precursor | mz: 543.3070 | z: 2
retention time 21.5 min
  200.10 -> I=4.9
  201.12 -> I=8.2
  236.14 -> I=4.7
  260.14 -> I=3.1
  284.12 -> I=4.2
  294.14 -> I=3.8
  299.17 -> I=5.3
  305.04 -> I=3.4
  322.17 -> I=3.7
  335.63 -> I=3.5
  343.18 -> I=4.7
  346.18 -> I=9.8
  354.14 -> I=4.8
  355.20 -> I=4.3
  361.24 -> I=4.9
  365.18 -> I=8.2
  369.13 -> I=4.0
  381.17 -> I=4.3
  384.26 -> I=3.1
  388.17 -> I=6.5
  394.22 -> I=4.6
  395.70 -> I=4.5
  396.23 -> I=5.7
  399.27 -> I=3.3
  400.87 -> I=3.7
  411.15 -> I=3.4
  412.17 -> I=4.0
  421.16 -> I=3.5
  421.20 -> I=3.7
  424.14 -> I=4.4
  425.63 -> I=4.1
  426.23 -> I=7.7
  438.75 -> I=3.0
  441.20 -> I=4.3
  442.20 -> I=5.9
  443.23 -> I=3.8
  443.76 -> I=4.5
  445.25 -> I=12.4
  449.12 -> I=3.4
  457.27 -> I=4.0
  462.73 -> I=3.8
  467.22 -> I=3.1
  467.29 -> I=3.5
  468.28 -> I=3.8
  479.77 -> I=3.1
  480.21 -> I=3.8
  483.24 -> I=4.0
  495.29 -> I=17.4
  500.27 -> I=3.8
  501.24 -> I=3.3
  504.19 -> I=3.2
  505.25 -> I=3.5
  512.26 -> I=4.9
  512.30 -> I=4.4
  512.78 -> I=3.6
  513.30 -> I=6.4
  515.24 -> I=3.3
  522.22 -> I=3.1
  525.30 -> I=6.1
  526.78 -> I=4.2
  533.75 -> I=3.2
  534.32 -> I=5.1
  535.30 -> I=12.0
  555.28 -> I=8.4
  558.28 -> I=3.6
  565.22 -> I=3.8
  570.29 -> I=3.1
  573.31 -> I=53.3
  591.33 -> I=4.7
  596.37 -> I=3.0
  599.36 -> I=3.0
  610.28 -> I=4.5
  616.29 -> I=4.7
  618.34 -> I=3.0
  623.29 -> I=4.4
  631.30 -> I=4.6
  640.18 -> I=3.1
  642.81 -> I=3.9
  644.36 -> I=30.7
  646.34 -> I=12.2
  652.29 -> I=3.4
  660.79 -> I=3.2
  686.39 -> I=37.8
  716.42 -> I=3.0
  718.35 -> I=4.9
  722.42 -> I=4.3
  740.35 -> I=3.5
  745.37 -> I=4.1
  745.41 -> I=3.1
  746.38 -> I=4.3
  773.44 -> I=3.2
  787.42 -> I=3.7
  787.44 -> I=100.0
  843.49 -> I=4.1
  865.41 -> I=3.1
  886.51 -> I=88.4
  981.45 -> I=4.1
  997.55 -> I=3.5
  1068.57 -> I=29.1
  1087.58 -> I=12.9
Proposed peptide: AQVTIQVNGR
Match confidence: confident
Not ruled out: none
Modifications: none | Theoretical neutral mass: 1084.5989 Da | Precursor error: +0.5 ppm | Intensity explained: 46% | Cleavages seen: 6 of 9 | Source protein: Cell division protein ZapA (zapA, A0A0H3CCW6) | Location: 2-11 | Observed mass: 1084.599 Da | Order taken from the database: A1-Q2, N8-R10
Explained peaks: {"346.18": "y3", "445.25": "y4", "573.31": "y5", "686.39": "y6", "787.44": "y7", "394.22": "y7++", "886.51": "y8", "443.76": "y8++", "200.10": "b2", "299.17": "b3", "513.30": "b5", "997.55": "y9-NH3", "495.29": "b5-H2O", "722.42": "b7-H2O", "201.12": "internal-VT"}

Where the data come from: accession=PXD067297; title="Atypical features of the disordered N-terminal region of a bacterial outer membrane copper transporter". The sample was prepared from Caulobacter vibrioides NA1000. Recorded for this sample: strain: NA1000; medium: PYE. The peptides come from proteins digested with trypsin. The data come from timsTOF Pro.